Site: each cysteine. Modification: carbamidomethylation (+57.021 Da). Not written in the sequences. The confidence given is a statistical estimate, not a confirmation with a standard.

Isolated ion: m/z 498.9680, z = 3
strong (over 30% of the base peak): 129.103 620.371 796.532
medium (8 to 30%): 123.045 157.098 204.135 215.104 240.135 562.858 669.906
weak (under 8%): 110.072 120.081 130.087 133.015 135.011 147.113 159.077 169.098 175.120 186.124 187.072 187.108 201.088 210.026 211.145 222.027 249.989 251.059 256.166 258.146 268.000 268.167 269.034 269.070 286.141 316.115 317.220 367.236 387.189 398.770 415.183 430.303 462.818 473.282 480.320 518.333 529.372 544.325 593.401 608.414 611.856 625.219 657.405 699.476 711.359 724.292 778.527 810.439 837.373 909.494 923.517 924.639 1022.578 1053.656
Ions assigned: {"129.103": "a2", "130.087": "y1-NH3", "147.113": "y1", "157.098": "b2", "159.077": "DA-CO internal", "186.124": "y2-H2O", "187.072": "DA internal", "187.108": "y2-NH3", "201.088": "AE internal", "204.135": "y2", "215.104": "VD internal", "240.135": "EK-H2O internal", "256.166": "b3", "258.146": "EK internal", "268.167": "PGL internal", "286.141": "VDA internal", "316.115": "DAE internal", "317.220": "y3", "367.236": "PGLV internal", "398.770": "y8(2+)", "415.183": "VDAE internal", "430.303": "y4", "462.818": "y9(2+)", "480.320": "PGLVL internal", "518.333": "y10-H2O(2+)", "529.372": "y5", "562.858": "y11(2+)", "593.401": "PGLVLL internal", "611.856": "y12-NH3(2+)", "620.371": "y12(2+)", "669.906": "y13(2+)", "699.476": "y7", "796.532": "y8"}
ID: GVVDAEKPGLVLLGK
Certainty: near certain
Next best: none close
Theoretical neutral mass: 1493.8817 Da
Precursor error: +0.3 ppm
Bonds covered: 11 of 14
Order taken from the database: G1-V2, A5-E6, G9-L10

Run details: Digestion protease: trypsin. Tandem mass spectra were obtained on Q Exactive.